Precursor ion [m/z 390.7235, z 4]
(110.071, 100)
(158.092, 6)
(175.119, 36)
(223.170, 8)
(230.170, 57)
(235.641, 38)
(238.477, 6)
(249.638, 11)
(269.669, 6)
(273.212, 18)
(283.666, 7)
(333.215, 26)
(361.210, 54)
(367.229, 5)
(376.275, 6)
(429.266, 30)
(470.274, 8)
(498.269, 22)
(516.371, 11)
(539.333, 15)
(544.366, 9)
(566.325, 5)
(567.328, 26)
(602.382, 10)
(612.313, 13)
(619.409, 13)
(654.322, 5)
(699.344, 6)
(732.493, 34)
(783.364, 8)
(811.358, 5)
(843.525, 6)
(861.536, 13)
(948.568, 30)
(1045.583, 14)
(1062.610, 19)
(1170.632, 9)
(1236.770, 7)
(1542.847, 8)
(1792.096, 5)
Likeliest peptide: (tmt)-MHNSEISK(tmt)R (prob. 99%)
PTMs: a TMT 6/10/11-plex tag on the N-terminus and a TMT 6/10/11-plex tag on K8
Formula: C60[13C]8H116N18[15N]2O19S
Share of listed intensity explained: 68%
Precursor neutral mass: 1558.865 Da
Fragment annotation:
175.119	y1
619.409	y3
732.493	y4
861.536	y5
948.568	y6
1062.610	y7
361.210	b1
498.269	b2
249.638	b2^2
612.313	b3
699.344	b4
158.092	y1-NH3
602.382	y3-NH3
843.525	y5-H2O
1045.583	y7-NH3
811.358	b5-NH3
333.215	a1
470.274	a2
110.071	H immonium
230.170	tag ion

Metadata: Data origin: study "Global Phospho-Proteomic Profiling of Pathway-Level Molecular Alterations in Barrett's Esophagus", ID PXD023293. The sample was sourced from Homo sapiens. Recorded for this sample: material: esophageal biopsy; multiplexed: Barrett's esophagus, paired adjacent normal and non-Barrett's control biopsies. The enzyme used for digestion was trypsin. The spectra were recorded on Q Exactive HF-X. The software merged each recognised isotope cluster into one peak at charge 1.